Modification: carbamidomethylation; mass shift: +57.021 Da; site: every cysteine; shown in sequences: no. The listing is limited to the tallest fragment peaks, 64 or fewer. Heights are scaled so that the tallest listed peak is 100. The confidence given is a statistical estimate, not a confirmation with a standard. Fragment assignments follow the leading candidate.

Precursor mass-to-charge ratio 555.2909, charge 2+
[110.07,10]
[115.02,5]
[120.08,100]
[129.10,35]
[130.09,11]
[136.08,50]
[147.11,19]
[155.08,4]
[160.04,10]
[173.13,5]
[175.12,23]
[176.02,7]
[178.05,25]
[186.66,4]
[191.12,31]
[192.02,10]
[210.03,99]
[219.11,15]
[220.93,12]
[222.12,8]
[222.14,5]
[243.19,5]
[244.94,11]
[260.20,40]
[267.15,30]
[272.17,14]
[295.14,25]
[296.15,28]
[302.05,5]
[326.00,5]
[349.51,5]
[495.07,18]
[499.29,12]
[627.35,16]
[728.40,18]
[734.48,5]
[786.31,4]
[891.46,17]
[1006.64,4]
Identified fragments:
immonium F: 120.08
immonium Y: 136.08
a(2): 191.12
y(1): 175.12
y(6): 728.40
y(7): 891.46
y(5): 627.35
b(2): 219.11
y(2): 272.17
y(4): 499.29
Peptide: FAYTQNLPR, probability 99%
Modified residues: none | Calculated mass: 1108.5665 Da | Bonds covered: 6 of 8 | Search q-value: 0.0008 | Neutral mass: 1108.567 Da | Order taken from the database: F1-A2, N6-L7

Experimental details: Peptides were produced with trypsin as the protease. Data acquired on Orbitrap Fusion. The peak lists were processed by MaxQuant, which moves fragments of known charge to their 1+ m/z.